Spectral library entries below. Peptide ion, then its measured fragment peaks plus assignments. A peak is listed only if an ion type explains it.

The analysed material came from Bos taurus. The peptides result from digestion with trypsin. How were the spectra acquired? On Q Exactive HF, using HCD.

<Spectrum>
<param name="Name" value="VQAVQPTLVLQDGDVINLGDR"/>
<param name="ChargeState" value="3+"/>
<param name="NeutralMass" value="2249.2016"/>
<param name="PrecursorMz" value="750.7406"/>
<ions>
<peak mz="175.1185" intensity="39.8" label="y1"/>
<peak mz="228.1339" intensity="50.7" label="b2"/>
<peak mz="299.1723" intensity="78.6" label="b3"/>
<peak mz="347.1670" intensity="22.1" label="y3"/>
<peak mz="357.1784" intensity="27.6" label="internal LQD"/>
<peak mz="398.2417" intensity="25.1" label="b4"/>
<peak mz="460.2498" intensity="20.8" label="y4"/>
<peak mz="574.2944" intensity="78.6" label="y5"/>
<peak mz="687.3773" intensity="100.0" label="y6"/>
<peak mz="837.4810" intensity="53.5" label="b8"/>
<peak mz="919.5245" intensity="22.1" label="b9-NH3"/>
<peak mz="936.5502" intensity="25.9" label="b9"/>
<peak mz="940.4888" intensity="23.1" label="y9-H2O"/>
<peak mz="958.4934" intensity="67.3" label="y9"/>
<peak mz="1073.5132" intensity="88.6" label="y10"/>
<peak mz="1314.6750" intensity="22.3" label="y12"/>
</ions>
</Spectrum>
ID confidence: 99%